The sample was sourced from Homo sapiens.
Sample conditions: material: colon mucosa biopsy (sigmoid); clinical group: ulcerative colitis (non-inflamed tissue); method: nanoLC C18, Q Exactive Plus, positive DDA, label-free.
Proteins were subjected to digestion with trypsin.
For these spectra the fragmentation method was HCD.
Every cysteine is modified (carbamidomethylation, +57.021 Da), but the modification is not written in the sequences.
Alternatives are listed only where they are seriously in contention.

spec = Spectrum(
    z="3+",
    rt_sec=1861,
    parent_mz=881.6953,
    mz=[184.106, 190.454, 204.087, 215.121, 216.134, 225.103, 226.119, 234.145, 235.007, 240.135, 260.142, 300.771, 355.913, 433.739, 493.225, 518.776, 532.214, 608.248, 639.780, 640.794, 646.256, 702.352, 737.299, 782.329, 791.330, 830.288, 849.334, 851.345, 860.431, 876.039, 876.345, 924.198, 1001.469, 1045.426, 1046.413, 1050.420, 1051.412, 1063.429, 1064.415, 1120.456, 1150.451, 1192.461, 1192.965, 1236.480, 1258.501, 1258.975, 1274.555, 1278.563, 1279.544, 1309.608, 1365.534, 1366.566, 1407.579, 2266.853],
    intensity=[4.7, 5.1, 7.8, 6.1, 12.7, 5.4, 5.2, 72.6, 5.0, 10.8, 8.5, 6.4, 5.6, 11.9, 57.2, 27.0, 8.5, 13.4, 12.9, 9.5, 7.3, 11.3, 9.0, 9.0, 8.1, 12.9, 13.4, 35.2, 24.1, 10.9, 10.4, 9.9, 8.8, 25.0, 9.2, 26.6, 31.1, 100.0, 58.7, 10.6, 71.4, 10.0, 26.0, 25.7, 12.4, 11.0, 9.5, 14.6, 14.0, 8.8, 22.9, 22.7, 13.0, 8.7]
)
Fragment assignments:
- y2 +SK, 234.145
- y5 +SGD, 493.225
- y6 +D, 608.248
- y7 +E, 737.299
- y8 +N, 851.345
- y10 +PD, 1063.429
- y10²⁺, 532.214
- y11 +S, 1150.451
- y12 +K, 1278.563
- y12²⁺, 639.780
- y13 +E, 1407.579
- y21²⁺, 1192.461
- b2 +KM, 260.142
- b7, 849.334
- b9 +SN, 1050.420
- b10 +W, 1236.480
- b11 +E, 1365.534
- y2-H2O, 216.134
- y10-H2O, 1045.426
- b13-NH3²⁺, 782.329
- y21²⁺ M+1, 1192.965
First choice: KMESEEDSNWEKSPDNEDSGDSK (confidence 99%)
Modified residues: none
Chemical formula: C105H159N29O49S
Calculated mass: 2642.0562 Da
Share of listed intensity explained: 59%
Bonds covered: 12 of 22
From protein: Golgi phosphoprotein 3-like (GOLPH3L, Q9H4A5)
Measured neutral mass: 2642.064 Da
Residues whose order the peaks leave open: K1-M2, E3-D7, S8-N9, P14-D15, S19-D21, S22-K23